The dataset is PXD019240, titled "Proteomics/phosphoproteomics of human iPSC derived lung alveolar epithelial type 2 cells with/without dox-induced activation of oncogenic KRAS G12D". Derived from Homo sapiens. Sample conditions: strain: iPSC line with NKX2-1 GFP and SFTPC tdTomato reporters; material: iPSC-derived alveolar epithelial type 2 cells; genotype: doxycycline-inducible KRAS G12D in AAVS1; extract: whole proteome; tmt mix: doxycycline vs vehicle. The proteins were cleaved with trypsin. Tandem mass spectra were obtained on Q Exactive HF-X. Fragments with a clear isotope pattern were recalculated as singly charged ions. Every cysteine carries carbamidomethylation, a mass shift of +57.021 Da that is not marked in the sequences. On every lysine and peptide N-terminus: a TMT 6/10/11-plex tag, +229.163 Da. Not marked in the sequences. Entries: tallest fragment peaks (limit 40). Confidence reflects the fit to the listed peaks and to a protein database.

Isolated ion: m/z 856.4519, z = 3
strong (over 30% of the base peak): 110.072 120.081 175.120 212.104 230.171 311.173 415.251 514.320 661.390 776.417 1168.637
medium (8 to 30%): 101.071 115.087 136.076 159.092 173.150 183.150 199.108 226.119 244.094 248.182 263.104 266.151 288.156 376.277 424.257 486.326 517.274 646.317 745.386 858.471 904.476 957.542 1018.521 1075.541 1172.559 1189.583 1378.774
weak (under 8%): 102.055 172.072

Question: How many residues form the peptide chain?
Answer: 21 residues long.

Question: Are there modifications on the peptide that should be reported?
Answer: No, none.

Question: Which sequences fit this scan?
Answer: GQVFDQNGNPLPNVIVEVQDR
Match confidence: confident, 99%

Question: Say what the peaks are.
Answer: 230.171 intact tag; 1168.637 y10; 514.320 b3; 175.120 y1; 212.104 internal-NP; 776.417 b5; 311.173 internal-PNV; 661.390 b4; 120.081 immonium F; 415.251 b2; 1189.583 b9; 1075.541 b8; 858.471 y7; 745.386 y6; 1378.774 y12; 904.476 b6; 517.274 y4; 486.326 a3; 101.071 immonium Q; 424.257 internal-LPNV; 646.317 y5; 1172.559 b9-NH3; 244.094 internal-DQ; 1018.521 b7; 263.104 internal-FD; 957.542 y8; 172.072 internal-NG; 102.055 immonium E